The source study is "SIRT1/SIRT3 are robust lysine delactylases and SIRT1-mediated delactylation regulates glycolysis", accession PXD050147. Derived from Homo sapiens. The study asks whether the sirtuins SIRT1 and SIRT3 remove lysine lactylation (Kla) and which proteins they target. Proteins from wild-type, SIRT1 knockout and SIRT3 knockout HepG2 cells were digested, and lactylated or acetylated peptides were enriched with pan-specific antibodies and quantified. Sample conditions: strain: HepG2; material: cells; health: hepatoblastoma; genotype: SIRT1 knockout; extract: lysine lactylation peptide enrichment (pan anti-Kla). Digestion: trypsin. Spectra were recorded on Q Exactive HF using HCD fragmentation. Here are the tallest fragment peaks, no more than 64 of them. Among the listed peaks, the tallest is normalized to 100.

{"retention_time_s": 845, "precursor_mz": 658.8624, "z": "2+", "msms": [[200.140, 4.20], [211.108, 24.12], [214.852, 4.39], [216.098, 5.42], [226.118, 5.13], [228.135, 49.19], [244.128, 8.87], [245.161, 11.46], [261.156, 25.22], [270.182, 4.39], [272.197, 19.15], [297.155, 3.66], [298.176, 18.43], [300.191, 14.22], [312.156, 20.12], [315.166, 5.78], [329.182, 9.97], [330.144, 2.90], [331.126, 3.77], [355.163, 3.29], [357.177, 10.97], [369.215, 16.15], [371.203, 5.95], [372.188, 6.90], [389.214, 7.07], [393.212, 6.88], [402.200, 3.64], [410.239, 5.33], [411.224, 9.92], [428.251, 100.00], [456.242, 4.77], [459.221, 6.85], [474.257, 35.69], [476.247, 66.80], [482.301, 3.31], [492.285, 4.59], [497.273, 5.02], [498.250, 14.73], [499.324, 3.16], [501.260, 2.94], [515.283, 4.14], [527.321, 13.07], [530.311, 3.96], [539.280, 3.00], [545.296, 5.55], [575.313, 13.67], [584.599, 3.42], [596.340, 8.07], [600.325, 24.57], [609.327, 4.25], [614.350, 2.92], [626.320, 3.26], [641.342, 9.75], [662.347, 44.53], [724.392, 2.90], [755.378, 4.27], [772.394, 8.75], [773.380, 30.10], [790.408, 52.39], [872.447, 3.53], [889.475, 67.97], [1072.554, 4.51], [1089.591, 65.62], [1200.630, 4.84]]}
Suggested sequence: VQK[+72.0211]VQSVSQNK
Chance of being right: 90%
Modifications: lactylation on K3
Chemical formula: C55H97N17O20
Calculated monoisotopic mass: 1315.7096 Da
Precursor error: +0.5 ppm
Cleavages seen: 9 of 10
Protein match: U3 small nucleolar RNA-associated protein NOL7 (NOL7, Q9UMY1)
Organism: Homo sapiens
Precursor neutral mass: 1315.710 Da
Matched peaks:
200.140 a2+
211.108 b2-NH3+
216.098 internal QS
228.135 b2+
244.128 y2-NH3+
261.156 y2+
272.197 internal K[+72.0211]V-CO
297.155 internal VQS-H2O
300.191 internal K[+72.0211]V
315.166 internal VQS
329.182 internal QK[+72.0211]
330.144 internal SQN
371.203 y3-H2O+
372.188 y3-NH3+
389.214 y3+
402.200 internal QSVS
410.239 b3-H2O+
411.224 b3-NH3+
428.251 b3+
456.242 b8-NH3++
459.221 y4-NH3+
476.247 y4+
499.324 a4+
515.283 internal K[+72.0211]VQS
527.321 b4+
545.296 y9++
575.313 y5+
600.325 y10-H2O++
609.327 y10++
662.347 y6+
772.394 y7-H2O+
773.380 y7-NH3+
790.408 y7+
872.447 y8-NH3+
889.475 y8+
1089.591 y9+
1200.630 y10-NH3+